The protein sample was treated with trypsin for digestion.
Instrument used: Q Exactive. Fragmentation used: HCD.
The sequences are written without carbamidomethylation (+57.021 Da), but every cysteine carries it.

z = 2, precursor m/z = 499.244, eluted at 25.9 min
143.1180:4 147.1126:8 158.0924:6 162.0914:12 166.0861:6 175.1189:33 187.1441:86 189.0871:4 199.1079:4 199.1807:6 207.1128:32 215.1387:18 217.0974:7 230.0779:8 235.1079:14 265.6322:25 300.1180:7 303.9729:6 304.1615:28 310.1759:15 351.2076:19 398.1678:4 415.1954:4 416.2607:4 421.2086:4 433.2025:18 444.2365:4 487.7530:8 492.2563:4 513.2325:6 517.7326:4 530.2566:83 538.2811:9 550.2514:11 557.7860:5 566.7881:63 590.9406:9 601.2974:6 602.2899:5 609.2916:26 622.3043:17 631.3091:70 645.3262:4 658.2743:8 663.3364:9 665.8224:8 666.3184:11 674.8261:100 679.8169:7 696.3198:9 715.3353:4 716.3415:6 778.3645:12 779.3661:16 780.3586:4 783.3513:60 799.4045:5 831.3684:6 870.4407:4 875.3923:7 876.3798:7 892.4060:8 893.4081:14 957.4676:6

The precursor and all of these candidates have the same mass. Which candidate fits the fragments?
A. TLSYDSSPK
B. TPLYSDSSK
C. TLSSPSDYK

The answer is TLSSPSDYK, option C.

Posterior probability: 0.99
Peak identities:
147.11,y(1)
187.14,a(2)
215.14,b(2)
300.12,int PSD
310.18,y(2)
609.29,y(5)
696.32,y(6)
783.35,y(7)